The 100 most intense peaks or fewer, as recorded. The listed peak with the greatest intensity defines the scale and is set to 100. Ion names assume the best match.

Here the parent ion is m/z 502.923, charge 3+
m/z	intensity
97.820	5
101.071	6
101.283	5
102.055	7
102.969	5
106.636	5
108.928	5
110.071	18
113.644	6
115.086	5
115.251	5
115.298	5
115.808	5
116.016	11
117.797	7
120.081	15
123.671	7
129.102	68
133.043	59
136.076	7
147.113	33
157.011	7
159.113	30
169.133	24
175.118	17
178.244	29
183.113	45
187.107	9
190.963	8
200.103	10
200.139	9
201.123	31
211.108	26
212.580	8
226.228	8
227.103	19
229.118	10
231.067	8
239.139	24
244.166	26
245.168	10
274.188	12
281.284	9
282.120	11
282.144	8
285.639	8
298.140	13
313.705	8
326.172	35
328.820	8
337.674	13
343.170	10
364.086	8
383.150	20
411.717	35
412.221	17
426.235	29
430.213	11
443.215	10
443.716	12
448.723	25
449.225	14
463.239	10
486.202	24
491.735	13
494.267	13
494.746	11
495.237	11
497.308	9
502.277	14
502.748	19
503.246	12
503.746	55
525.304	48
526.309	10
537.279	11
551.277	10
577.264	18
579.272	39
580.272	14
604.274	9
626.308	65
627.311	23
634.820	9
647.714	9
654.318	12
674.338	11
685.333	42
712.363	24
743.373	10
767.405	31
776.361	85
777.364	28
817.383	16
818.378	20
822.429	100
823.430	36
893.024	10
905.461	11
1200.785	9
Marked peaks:
immonium E: 102.055
immonium H: 110.071
y1-H2O: 129.102
immonium C(cam): 133.043
y1: 147.113
b2-NH3: 183.113
b2: 200.139
y2: 244.166
y2 13C: 245.168
APE internal: 298.140
PEV internal: 326.172
b6 2+: 343.170
C[Propionamide]AH internal: 383.150
y7 2+: 411.717
y7 2+ 13C: 412.221
b4: 426.235
PEVC[Carbamidomethyl] internal: 486.202
y8 2+: 491.735
a5: 497.308
b5: 525.304
b5 13C: 526.309
PVC[Propionamide]AH internal: 579.272
PVC[Propionamide]AH internal 13C: 580.272
y5: 626.308
y5 13C: 627.311
y11 2+: 654.318
b6: 685.333
y7: 822.429
y7 13C: 823.430
Top hit: KAPEVC[Carbamidomethyl]PVC[Propionamide]AHPK - likely, 70% / none of these - unlikely, 30%
Measured neutral mass: 1505.747 Da

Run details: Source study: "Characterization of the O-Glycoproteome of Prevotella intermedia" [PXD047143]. Biological source: Prevotella intermedia ATCC 25611 = DSM 20706. Sample conditions: strain: ATCC 25611. The proteins were cleaved with trypsin. Mass spectrometer Orbitrap Fusion Lumos, fragmentation HCD.